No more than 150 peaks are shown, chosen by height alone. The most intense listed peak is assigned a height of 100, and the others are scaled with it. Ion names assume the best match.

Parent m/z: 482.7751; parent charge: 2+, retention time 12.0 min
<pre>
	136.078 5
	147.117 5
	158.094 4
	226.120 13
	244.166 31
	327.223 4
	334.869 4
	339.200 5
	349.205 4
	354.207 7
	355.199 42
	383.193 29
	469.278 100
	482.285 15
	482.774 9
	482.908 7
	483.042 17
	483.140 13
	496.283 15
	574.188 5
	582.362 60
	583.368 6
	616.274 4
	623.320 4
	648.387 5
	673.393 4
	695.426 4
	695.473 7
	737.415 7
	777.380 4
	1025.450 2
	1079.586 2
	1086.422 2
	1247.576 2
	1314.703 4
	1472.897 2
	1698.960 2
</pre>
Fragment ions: 226.120 is int(PQ), 244.166 is y2, 355.199 is y3-NH3, 383.193 is b4, 469.278 is y4, 496.283 is b5, 582.362 is y5, 583.368 is y5 M+1
Rank 1: [-17.0265]-QSAILPQPK
Confidence in the match: 90%
Elemental formula: C44H73N11O13; Monoisotopic mass: 963.5389 Da; Precursor mass error: -3.4 ppm; Share of listed intensity explained: 65%; Bonds covered: 3 of 8; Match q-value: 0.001; Measured neutral mass: 963.536 Da

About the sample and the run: Biological source: Mus musculus. Sample conditions: material: tandem affinity purification eluate from stable cell line lysate. The peptides result from digestion with trypsin. The mass spectrometer was TripleTOF 5600.